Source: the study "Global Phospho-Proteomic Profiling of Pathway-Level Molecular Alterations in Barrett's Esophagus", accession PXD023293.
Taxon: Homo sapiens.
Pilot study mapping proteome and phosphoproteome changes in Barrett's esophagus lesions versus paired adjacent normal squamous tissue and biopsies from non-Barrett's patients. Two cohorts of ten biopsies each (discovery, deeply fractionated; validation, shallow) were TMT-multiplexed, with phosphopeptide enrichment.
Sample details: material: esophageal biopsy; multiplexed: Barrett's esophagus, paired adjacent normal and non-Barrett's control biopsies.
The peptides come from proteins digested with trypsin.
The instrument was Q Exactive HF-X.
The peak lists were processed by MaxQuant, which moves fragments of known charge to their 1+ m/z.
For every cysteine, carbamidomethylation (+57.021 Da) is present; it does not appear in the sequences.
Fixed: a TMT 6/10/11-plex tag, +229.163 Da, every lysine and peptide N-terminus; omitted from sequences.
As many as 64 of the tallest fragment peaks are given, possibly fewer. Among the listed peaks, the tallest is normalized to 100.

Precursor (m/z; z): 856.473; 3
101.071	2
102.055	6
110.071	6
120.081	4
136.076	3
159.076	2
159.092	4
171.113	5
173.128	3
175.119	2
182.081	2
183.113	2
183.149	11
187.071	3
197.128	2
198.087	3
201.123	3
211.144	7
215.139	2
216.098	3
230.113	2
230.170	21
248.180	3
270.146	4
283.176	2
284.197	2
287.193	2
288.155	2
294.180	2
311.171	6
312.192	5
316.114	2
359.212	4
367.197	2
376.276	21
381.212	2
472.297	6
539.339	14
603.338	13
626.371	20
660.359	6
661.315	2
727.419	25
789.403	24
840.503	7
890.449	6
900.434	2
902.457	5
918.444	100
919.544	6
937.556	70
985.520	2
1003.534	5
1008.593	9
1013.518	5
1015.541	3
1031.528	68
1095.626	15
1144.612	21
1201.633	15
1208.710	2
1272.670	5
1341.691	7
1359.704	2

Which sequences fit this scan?
ELMGEEILGASLSAPLTSYK
Conf.: secure

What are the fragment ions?
y1 = 376.28; y2 = 539.34; y3 = 626.37; y4 = 727.42; y5 = 840.50; y6 = 937.56; y7 = 1008.59; y8 = 1095.63; y9 = 1208.71; b1 = 359.21; b2 = 472.30; b3 = 603.34; b4 = 660.36; b5 = 789.40; b6 = 918.44; b7 = 1031.53; b8 = 1144.61; b9 = 1201.63; b10 = 1272.67; b11 = 1359.70; y6-H2O = 919.54; b6-H2O = 900.43; b7-H2O = 1013.52; b11-H2O = 1341.69; a6 = 890.45; a7 = 1003.53; internal-AS = 159.08; internal-LG = 171.11; internal-SL-CO = 173.13; internal-SL-H2O = 183.11; internal-PL-CO = 183.15; internal-GE = 187.07; internal-LT-H2O = 197.13; internal-GAS-H2O = 198.09; internal-SL = 201.12; internal-PL = 211.14; internal-LT = 215.14; internal-GAS = 216.10; internal-SLS-H2O = 270.15; internal-ILG = 284.20; internal-SLS = 288.16; internal-PLT-H2O = 294.18; internal-PLT = 312.19; internal-GEE = 316.11; E immonium = 102.06; Y immonium = 136.08; whole tag = 230.17

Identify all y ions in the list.
y1, y2, y3, y4, y5, y6, y7, y8 and y9.